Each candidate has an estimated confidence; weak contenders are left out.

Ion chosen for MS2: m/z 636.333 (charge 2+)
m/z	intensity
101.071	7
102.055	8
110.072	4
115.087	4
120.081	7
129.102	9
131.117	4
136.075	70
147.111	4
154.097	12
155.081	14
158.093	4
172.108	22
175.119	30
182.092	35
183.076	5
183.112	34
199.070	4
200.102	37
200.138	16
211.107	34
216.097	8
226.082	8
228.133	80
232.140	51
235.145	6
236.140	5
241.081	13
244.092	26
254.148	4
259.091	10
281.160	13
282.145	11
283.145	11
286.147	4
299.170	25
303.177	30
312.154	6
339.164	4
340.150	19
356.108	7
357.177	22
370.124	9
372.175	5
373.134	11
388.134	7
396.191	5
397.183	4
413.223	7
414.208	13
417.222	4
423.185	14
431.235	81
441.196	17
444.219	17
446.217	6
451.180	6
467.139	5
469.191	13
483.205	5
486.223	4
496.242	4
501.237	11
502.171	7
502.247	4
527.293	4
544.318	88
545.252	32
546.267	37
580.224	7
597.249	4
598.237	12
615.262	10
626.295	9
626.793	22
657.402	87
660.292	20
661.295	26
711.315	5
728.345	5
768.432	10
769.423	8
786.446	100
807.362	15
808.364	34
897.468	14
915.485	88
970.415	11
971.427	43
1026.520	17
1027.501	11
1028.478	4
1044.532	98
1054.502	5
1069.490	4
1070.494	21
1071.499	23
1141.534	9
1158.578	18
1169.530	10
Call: LNEEELIQQR
Est. probability: 99%
Mods: none | Monoisotopic mass: 1270.6517 Da | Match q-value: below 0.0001 | Taxon: Bacillus atrophaeus | Order taken from the database: none
Fragment ions:
ion	m/z
y1	175.119
y2	303.177
y3	431.235
y4	544.318
y5	657.402
y6	786.446
y7	915.485
y8	1044.532
y9	1158.578
b2	228.133
b3	357.177
b4	486.223
b5	615.262
b6	728.345
y1-17	158.093
y2-17	286.147
y3-18	413.223
y3-17	414.208
y4-17	527.293
y6-18	768.432
y6-17	769.423
y8-18	1026.520
y8-17	1027.501
b2-17	211.107
b3-18	339.164
b3-17	340.150
b4-17	469.191
b5-18	597.249
b5-17	598.237
b6-17	711.315
a2	200.138
int. NE-28	216.097
int. NE-18	226.082
int. EE-18	241.081
int. NE	244.092
int. EE	259.091
int. EEE-18	370.124
int. EEL	372.175
int. NEE	373.134
int. EEE	388.134
imm. Q	101.071
imm. E	102.055
Apparently also in the isolation window: QAVYFDTPDGR [z=2] - b2 200.102, y2 232.140, b3 299.170, y4 444.219, y6 660.292, y7 807.362, y9 1069.490

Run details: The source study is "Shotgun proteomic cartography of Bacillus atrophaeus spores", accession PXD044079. Species of origin: Bacillus atrophaeus ATCC 9372. Recorded for this sample: strain: ATCC 9372; material: spores; extract: SDS-PAGE single band, trypsin digest. The protein sample was treated with trypsin for digestion. The instrument in this experiment was Q Exactive HF.